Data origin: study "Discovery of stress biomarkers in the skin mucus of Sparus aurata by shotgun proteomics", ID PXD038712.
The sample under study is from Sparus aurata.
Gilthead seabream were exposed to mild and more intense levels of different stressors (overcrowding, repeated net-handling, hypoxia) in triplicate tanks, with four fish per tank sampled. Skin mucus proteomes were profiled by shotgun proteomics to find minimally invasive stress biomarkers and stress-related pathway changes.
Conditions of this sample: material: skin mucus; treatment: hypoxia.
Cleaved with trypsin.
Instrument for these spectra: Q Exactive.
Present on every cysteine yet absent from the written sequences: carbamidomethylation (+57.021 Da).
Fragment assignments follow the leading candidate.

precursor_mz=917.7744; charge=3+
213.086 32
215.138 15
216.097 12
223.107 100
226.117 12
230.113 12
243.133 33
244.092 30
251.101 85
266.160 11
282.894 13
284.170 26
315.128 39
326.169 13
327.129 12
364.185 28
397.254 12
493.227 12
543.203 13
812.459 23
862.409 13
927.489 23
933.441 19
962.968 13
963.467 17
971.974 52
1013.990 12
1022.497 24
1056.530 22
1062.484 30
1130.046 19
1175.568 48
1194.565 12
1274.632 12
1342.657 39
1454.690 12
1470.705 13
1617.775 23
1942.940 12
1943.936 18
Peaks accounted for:
y2 284.17
y3 397.25
y8 812.46
y9 927.49
y10 1056.53
y13 1342.66
y14 1470.71
y15 1617.78
y18 1942.94
y18 2+ 971.97
y19 2+ 1022.50
y21 2+ 1130.05
y22 2+ 1194.57
b2 251.10
b3 364.19
b4 493.23
y2-H2O 266.16
y18-H2O 2+ 962.97
y18-NH3 2+ 963.47
y19-NH3 2+ 1013.99
a2 223.11
internal PD 213.09
internal LE-CO 215.14
internal SQ 216.10
internal QT 230.11
internal LE 243.13
internal PDL 326.17
y18 iso1 1943.94
Best hit: SYLESQTPDLFQGTQEDGSSALLHK
Assignment confidence: 0.99
Other candidates: none
Modified residues: none; Formula: C119H183N31O44; Theoretical neutral mass: 2750.3035 Da; Error: -0.8 ppm; Matched intensity: 74%; From protein: B30.2/SPRY domain-containing protein (LOC115586093, A0A671V0C5); Precursor neutral mass: 2750.301 Da; Order taken from the database: S1-Y2, S5-Q6, P8-L10, G13-Q15, G18-L22, H24-K25